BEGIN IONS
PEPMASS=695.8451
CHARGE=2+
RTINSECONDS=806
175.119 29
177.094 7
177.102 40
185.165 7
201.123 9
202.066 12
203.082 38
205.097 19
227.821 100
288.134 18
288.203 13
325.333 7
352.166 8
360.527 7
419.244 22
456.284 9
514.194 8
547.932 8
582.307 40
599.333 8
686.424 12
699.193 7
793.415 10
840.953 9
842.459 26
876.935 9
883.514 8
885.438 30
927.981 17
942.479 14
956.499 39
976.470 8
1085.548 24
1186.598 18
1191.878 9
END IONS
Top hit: GFTENFLYMLR - almost certain, 99%
Chemical formula: C65H95N15O17S; Monoisotopic mass: 1389.6751 Da; Precursor error: +0.4 ppm; Explained intensity: 44%; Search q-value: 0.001; Order not fixed by the main ion series: G1-F2, F6-L7
Peak assignments: 175.119 (y1), 288.203 (y2), 419.244 (y3), 582.307 (y4), 842.459 (y6), 956.499 (y7), 1085.548 (y8), 1186.598 (y9), 205.097 (b2), 288.134 (b3-H2O), 177.102 (a2)

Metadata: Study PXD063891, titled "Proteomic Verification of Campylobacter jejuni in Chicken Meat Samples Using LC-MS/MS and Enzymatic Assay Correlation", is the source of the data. Derived from Campylobacter jejuni. Bacterial colonies isolated from retail chicken meat, screened with a chromogenic hippuricase assay for Campylobacter jejuni, were analysed by shotgun proteomics to verify species identity. Isolates with both positive and negative enzymatic results were included. Digest: trypsin. The data come from Orbitrap Exploris 240.